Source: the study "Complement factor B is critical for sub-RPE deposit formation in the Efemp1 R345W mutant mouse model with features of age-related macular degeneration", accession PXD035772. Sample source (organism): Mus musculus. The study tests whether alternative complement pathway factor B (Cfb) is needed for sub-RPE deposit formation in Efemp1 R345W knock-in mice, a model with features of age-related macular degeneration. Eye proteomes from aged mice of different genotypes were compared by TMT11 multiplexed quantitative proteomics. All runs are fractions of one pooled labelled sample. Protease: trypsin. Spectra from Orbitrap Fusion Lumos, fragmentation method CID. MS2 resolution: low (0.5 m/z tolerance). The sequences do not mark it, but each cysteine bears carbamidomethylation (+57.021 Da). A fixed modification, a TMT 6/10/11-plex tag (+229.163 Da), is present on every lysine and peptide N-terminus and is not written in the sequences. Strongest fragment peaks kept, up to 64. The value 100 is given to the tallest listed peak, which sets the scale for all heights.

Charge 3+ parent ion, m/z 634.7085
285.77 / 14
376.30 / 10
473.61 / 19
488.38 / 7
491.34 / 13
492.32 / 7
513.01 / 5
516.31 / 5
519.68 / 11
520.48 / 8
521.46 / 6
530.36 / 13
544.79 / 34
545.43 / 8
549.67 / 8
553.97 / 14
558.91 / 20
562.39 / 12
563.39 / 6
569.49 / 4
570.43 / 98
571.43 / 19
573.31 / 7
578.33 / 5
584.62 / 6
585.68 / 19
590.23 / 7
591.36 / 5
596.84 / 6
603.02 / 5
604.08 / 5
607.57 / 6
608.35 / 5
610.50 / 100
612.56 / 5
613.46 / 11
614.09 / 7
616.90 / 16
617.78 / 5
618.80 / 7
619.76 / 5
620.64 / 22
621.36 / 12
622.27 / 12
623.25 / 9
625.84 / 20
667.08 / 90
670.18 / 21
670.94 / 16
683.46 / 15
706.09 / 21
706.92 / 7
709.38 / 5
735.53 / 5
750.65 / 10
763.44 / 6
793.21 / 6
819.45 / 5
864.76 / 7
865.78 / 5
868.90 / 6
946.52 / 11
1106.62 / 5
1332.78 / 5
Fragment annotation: 285.77: y(3)²⁺, 376.30: y(1), 488.38: b(8)-H2O²⁺, 544.79: b(9)-H2O²⁺, 553.97: b(9)²⁺, 570.43: y(3), 571.43: y(3) 13C, 610.50: b(10)²⁺, 667.08: b(11)²⁺, 683.46: y(4), 793.21: b(6), 1106.62: b(9), 1332.78: b(11)
Best match: GNGTSM[Oxidation]ISLIIPPK (99%)
Elemental formula: C79[13C]8H150N18[15N]2O24S
Calculated mass: 1901.1062 Da
Explained intensity: 46%
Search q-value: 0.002
Protein: Eukaryotic peptide chain release factor subunit 1 (Etf1, Q8BWY3)
Taxon: Mus musculus
Order not shown by the fragments: G1-M6, I7-L9